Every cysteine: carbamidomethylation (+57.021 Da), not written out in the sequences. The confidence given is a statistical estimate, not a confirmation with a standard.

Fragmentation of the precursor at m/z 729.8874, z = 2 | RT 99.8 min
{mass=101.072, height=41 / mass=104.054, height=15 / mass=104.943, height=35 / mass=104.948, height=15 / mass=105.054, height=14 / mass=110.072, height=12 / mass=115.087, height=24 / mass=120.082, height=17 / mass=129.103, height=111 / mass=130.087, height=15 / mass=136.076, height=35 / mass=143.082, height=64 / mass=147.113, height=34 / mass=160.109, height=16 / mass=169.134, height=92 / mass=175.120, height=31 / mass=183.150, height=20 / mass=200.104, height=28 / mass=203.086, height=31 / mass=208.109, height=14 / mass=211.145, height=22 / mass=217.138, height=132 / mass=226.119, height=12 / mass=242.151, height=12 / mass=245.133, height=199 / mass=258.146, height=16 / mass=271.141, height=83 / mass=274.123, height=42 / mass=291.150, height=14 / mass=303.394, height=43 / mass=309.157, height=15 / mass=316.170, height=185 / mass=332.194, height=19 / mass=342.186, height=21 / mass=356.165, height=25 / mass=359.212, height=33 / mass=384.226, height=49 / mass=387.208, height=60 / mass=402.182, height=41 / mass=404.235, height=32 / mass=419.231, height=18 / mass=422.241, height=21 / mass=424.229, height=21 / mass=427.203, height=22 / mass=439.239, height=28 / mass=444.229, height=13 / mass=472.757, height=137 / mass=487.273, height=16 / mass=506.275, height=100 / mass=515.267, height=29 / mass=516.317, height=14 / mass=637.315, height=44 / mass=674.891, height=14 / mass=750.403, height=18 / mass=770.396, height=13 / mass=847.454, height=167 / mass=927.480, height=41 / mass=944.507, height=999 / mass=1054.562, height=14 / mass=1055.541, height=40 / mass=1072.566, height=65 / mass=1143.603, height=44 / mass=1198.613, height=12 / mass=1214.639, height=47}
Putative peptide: LMAAQPPIMPAYR
Estimated confidence: 99%
Close rivals: none in contention
Mass error: +5.4 ppm | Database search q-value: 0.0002 | Precursor neutral mass: 1457.760 Da
Assignments:
175.120 → y(1)
506.275 → y(4)
637.315 → y(5)
750.403 → y(6)
847.454 → y(7)
424.229 → y(7)++
944.507 → y(8)
472.757 → y(8)++
1072.566 → y(9)
1143.603 → y(10)
1214.639 → y(11)
245.133 → b(2)
316.170 → b(3)
387.208 → b(4)
515.267 → b(5)
927.480 → y(8)-NH3
1055.541 → y(9)-NH3
217.138 → a(2)
359.212 → a(4)
487.273 → a(5)
115.087 → int AA-CO
143.082 → int AA
183.150 → int PI-CO
200.104 → int AQ
203.086 → int MA
211.145 → int PI
226.119 → int QP
271.141 → int AAQ
274.123 → int MAA
342.186 → int PIM
402.182 → int MAAQ
439.239 → int PPIM
101.072 → imm(Q)
104.054 → imm(M)
136.076 → imm(Y)

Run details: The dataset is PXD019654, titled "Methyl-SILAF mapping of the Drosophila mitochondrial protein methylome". This sample is of Drosophila melanogaster origin. Digestion was done with trypsin. The peptide ions were fragmented by HCD.